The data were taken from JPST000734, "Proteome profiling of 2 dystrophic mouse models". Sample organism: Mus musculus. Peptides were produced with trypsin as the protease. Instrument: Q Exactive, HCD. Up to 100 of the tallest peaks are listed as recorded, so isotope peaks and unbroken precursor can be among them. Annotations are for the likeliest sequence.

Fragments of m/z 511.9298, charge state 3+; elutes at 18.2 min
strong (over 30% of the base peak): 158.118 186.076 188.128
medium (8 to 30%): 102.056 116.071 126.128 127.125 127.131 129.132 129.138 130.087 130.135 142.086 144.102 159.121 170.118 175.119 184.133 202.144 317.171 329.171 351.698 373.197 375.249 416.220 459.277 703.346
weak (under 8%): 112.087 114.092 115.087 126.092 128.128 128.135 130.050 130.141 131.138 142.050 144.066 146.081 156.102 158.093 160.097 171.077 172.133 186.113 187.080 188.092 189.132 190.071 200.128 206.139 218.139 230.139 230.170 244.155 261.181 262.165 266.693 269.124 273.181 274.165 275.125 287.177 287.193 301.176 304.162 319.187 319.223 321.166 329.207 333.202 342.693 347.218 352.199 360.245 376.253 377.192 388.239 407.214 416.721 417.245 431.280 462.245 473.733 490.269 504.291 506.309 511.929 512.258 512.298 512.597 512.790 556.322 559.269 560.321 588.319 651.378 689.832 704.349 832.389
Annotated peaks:
102.056  imm E
112.087  imm R-17
126.128  reporter
127.125  reporter
127.131  reporter
128.128  reporter
128.135  reporter
129.132  reporter
129.138  reporter
130.135  reporter
130.141  reporter
131.138  reporter
158.093  y1-17
175.119  y1
230.170  cleaved tag
287.177  y4^2
287.193  b1
304.162  y2
342.693  y5-18^2
351.698  y5^2
352.199  y5^2 M+1
360.245  a2
388.239  b2
407.214  y6-18^2
416.220  y6^2
416.721  y6^2 M+1
417.245  y3
431.280  a3
459.277  b3
473.733  y7^2
511.929  precursor^3
556.322  y4-17
559.269  b8^2
560.321  a4
588.319  b4
703.346  b5
704.349  b5 M+1
832.389  b6
Likeliest peptide: (tmt)-GTAEDEERLER - almost certain, 99%
Formula: C59[13C]4H105N18[15N]O25
Intensity explained: 32%
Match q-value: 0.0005
Organism: Mus musculus
Neutral mass: 1532.768 Da
Order taken from the database: none